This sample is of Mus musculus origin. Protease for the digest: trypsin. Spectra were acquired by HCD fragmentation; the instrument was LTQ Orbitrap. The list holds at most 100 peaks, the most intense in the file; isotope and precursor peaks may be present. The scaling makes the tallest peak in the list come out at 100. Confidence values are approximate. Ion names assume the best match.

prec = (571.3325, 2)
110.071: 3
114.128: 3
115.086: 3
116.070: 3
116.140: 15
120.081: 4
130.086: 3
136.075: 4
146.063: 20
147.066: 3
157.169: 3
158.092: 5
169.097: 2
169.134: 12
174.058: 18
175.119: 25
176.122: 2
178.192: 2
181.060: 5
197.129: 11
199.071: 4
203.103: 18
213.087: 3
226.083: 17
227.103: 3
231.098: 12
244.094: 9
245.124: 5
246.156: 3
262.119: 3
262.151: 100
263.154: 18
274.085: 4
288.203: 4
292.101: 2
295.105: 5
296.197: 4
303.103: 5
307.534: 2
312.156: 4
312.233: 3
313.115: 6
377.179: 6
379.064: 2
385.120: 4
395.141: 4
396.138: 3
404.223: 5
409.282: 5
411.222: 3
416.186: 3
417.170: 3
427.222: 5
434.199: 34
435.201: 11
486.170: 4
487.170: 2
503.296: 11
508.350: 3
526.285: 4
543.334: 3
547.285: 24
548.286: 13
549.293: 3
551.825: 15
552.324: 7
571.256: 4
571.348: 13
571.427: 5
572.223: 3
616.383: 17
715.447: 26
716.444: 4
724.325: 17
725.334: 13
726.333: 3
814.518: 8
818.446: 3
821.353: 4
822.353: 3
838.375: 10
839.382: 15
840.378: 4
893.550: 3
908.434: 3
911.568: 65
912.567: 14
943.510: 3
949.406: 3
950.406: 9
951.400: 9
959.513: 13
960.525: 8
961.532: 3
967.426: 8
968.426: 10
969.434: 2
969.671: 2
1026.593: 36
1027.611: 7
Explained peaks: 175.119 is y1 +R, 246.156 is y2 +A, 404.223 is y4 +SA, 503.296 is y5 +V, 616.383 is y6 +I, 715.447 is y7 +V, 814.518 is y8 +V, 911.568 is y9 +P, 1026.593 is y10 +D, 116.070 is b1 +[Dimethyl]-S, 231.098 is b2 +D, 427.222 is b4 +PV, 526.285 is b5 +V, 158.092 is y1-NH3, 893.550 is y9-H2O, 213.087 is b2-H2O, 203.103 is a2, 296.197 is int(PVV), 312.156 is int(DPV), 409.282 is int(PVVI), 411.222 is int(DPVV), 508.350 is int(PVVIV), 176.122 is y1 M+1, 716.444 is y7 M+1, 912.567 is y9 M+1
Putative peptide: [Dimethyl]-SDPVVIVSAAR 90%
Formula: C50H88N14O16 | Monoisotopic mass: 1140.6503 Da | Error: +0.2 ppm | Matched intensity: 32% | Precursor neutral mass: 1140.650 Da | Order taken from the database: S8-A9